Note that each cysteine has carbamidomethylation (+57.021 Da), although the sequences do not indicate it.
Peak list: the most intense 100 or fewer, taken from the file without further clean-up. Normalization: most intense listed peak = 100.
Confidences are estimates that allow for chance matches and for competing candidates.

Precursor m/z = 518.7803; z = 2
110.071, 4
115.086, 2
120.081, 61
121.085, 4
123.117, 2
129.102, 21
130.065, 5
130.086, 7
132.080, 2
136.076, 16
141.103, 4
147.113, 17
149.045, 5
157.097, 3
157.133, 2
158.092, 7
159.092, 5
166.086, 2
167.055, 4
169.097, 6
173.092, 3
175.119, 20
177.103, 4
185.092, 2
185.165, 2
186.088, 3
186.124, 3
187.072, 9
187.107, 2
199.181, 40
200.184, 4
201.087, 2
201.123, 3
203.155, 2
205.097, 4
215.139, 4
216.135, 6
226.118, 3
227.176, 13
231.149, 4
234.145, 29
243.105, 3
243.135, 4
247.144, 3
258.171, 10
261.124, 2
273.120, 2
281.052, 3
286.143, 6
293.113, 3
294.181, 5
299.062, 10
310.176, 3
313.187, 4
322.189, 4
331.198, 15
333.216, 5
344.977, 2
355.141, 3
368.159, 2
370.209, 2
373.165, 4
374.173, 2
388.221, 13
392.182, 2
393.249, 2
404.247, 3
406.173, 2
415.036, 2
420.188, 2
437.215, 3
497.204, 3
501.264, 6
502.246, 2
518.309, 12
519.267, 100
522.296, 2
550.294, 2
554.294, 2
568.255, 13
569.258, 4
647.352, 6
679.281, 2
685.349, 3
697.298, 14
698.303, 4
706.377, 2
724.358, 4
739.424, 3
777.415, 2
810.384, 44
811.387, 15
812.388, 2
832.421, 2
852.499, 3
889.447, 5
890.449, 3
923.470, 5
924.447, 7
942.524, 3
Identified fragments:
120.081	imm. F
121.085	imm. F isotope
158.092	y1-NH3
175.119	y1
199.181	a2
200.184	a2 isotope
227.176	b2
273.120	y2-NH3
374.173	internal-LEM
420.188	y3-NH3
437.215	y3
568.255	y4
569.258	y4 isotope
679.281	y5-H2O
697.298	y5
698.303	y5 isotope
810.384	y6
811.387	y6 isotope
812.388	y6 2nd isotope
923.470	y7
Interpretation: LILEMFDR
ID confidence: 99%
Mods: none
Formula: C47H77N11O13S
Calculated mass: 1035.5423 Da
Mass error: +3.6 ppm
Intensity explained: 35%
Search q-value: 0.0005
Observed mass: 1035.546 Da
Order taken from the database: F6-D7
Probably mixed in: FGFYEVFK/2 at m/z 518.76, with y1 147.113, b2 205.097, y2 294.181, y3 393.249, y4 522.296, y6 832.421, y7 889.447

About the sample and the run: This sample is of Bombyx mori origin. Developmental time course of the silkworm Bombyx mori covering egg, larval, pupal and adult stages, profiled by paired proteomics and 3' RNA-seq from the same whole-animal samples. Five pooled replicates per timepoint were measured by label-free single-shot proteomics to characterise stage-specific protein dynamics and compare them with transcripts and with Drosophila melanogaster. The sample: material: whole animal; time: egg, freshly laid (white); stage: egg. Proteins were proteolysed with trypsin. Precursors were fragmented using HCD; instrument: Orbitrap Exploris 480.